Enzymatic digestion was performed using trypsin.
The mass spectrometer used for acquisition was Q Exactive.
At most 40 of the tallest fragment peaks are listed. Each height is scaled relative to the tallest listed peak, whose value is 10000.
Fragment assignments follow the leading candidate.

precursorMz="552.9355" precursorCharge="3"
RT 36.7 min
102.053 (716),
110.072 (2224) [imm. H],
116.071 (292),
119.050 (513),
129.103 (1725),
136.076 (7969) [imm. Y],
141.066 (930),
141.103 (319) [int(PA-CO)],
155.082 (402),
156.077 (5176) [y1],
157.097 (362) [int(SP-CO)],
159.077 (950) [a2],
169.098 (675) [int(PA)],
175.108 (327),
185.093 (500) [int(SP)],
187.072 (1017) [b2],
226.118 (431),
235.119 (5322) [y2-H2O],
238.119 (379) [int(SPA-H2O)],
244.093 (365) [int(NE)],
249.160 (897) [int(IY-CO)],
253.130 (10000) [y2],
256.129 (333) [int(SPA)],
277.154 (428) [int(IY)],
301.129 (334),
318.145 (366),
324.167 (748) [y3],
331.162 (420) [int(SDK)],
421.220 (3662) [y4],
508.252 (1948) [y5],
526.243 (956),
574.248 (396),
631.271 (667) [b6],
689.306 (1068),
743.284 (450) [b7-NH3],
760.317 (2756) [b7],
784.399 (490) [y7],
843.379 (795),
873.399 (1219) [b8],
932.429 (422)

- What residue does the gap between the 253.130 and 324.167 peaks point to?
  The peaks are 71.037 apart, matching alanine (A) with residue mass 71.037.

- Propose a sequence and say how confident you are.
  GESDKNEIYLSPAPH 99%